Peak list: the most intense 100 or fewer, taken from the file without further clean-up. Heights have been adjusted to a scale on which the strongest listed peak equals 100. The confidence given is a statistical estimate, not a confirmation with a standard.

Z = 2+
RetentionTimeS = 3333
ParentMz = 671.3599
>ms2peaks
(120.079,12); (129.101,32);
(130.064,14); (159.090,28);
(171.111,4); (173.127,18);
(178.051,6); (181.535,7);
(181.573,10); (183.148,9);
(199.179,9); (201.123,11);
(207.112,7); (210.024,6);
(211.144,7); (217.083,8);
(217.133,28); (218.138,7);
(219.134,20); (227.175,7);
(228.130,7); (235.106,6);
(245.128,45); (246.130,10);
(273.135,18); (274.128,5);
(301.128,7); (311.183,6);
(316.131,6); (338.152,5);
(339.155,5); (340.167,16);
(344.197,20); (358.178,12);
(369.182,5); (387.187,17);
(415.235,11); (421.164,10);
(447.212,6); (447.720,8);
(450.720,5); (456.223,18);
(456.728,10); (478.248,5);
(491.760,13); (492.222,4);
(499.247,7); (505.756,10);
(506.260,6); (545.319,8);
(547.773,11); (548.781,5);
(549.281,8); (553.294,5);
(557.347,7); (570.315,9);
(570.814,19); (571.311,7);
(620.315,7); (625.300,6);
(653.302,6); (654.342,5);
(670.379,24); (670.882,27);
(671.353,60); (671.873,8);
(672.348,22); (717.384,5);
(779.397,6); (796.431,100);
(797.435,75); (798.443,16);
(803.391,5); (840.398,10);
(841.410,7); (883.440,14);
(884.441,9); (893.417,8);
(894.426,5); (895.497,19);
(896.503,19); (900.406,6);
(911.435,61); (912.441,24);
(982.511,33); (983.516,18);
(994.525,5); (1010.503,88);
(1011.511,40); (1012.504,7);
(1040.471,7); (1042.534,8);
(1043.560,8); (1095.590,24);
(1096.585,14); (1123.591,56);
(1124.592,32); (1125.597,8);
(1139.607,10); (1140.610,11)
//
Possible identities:
- SFSRFSQAVILS (confidence 0.99)
Calculated mass: 1340.7089 Da | Backbone bonds with an ion: 5 of 11 | Taxon: Homo sapiens | Precursor neutral mass: 1340.705 Da | Order not shown by the fragments: S1-F2, S3-Q7, L11-S12
Labelled peaks: y2+ +LS = 219.134, b2+ +SF = 235.106, b7+ = 840.398, b8+ +A = 911.435, b8++ = 456.223, b9+ +V = 1010.503, b9++ = 505.756, b10+ +I = 1123.591, y2-H2O+ = 201.123, b8-H2O+ = 893.417, b8-H2O++ = 447.212, b10-H2O++ = 553.294, a2+ = 207.112, a8+ = 883.440, a9+ = 982.511, a10+ = 1095.590, F immonium = 120.079, b8++ M+1 = 456.728, b9++ M+1 = 506.260, a8+ M+1 = 884.441, b8-H2O+ M+1 = 894.426, b8+ M+1 = 912.441, a9+ M+1 = 983.516, b9+ M+1 = 1011.511, a10+ M+1 = 1096.585, b10+ M+1 = 1124.592, b10+ M+2 = 1125.597

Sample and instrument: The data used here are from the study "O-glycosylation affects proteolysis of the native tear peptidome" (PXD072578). The sample is from Homo sapiens. Experimental condition: material: tear fluid; extract: endogenous peptides (10 kDa filtrate). There was no protease digestion in this experiment. Instrument: Orbitrap Eclipse (fragmentation by HCD).